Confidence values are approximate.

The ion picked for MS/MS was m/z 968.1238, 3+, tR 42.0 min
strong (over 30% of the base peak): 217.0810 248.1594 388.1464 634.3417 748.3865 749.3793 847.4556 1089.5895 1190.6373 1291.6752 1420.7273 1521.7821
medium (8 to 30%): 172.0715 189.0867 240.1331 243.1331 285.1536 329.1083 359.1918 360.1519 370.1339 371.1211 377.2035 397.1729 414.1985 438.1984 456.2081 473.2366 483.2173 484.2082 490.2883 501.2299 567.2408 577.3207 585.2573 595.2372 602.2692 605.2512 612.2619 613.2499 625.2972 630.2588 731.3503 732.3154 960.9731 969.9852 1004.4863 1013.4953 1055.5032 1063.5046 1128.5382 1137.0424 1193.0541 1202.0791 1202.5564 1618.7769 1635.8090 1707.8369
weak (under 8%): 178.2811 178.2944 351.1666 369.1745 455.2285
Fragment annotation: y7 (748.3865), y8 (847.4556), y11 (1291.6752), y9 (1089.5895), y10 (1190.6373), b4 (388.1464), y2 (248.1594), y13 (1521.7821), y6 (634.3417), b2 (217.0810), y12 (1420.7273), y14 (1635.8090), internal-NGL (285.1536), a5 (473.2366), a2 (189.0867), y21(2+) (1137.0424), y4 (490.2883), y20(2+) (1063.5046), y14-NH3 (1618.7769), y3 (377.2035), y3-H2O (359.1918), b5-NH3 (484.2082), internal-NG (172.0715), y19-NH3(2+) (1004.4863), internal-ENGL (414.1985), b4-H2O (370.1339), y22-NH3(2+) (1193.0541), y5 (577.3207), y18-NH3(2+) (960.9731), b5 (501.2299), y21-NH3(2+) (1128.5382), a4 (360.1519), b5-H2O (483.2173), b6-H2O (612.2619), y7-NH3 (731.3503), internal-LE (243.1331), b6-NH3 (613.2499), b4-NH3 (371.1211)
Putative IDs:
  SENGLEFTSSGSANTETTK(+114.04)VNGSLETK [99%]
Elemental formula: C118H192N34O51
Calculated monoisotopic mass: 2901.3476 Da
Cleavages seen: 18 of 26
Protein: Non-selective voltage-gated ion channel VDAC1 (Vdac1, Q60932)
Precursor neutral mass: 2901.350 Da
Order not fixed by the main ion series: S1-E2, N3-G4, T8-A13, T26-K27

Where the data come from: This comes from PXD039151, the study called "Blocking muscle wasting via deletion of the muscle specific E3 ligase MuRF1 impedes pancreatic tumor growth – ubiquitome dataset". Source species: Mus musculus. Conditions of this sample: material: tibialis anterior muscle (pooled); extract: diGly (K-ε-GG) ubiquitin remnant peptide enrichment. Proteolytic enzyme: trypsin. Spectra were acquired by HCD fragmentation; the instrument was Orbitrap Fusion Lumos.